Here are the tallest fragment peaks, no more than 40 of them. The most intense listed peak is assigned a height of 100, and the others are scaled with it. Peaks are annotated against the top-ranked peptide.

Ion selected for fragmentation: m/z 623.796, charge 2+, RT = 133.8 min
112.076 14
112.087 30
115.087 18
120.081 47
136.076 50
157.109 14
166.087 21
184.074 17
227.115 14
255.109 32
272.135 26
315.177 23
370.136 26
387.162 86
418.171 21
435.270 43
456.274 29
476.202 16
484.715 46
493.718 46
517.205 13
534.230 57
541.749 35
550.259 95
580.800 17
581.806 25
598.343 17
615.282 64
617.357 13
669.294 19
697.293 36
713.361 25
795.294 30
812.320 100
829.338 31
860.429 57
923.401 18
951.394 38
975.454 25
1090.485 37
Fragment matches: 812.320 = b6 | 387.162 = b3 | 615.282 = precursor-NH3^2+ | 534.230 = b4 | 860.429 = y6 | 136.076 = imm Y | 120.081 = imm F | 484.715 = b7^2+ | 435.270 = y3 | 951.394 = b7-NH3 | 1090.485 = y8 | 697.293 = b5 | 255.109 = b2-NH3 | 112.087 = imm R-NH3 | 795.294 = b6-NH3 | 272.135 = b2 | 370.136 = b3-NH3 | 713.361 = y5 | 975.454 = y7 | 166.087 = y1 | 669.294 = a5 | 476.202 = b7-NH3^2+ | 517.205 = b4-NH3
Peptide call: RDDFYDRLF
Estimated probability: 99%
Other candidates: none
Modified residues: none
Chemical formula: C57H79N15O17
Theoretical neutral mass: 1245.5778 Da
Matched intensity: 67%
Backbone bonds with an ion: 8 of 8
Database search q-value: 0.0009
Protein's organism: Homo sapiens
Precursor neutral mass: 1245.577 Da

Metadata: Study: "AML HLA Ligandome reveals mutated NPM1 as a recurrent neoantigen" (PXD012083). Species: Homo sapiens. Experimental condition: material: peripheral blood mononuclear cells; clinical group: acute myeloid leukemia; extract: HLA-bound peptides (immunoprecipitation). The experiment did not involve protease digestion of the sample. These are HCD spectra.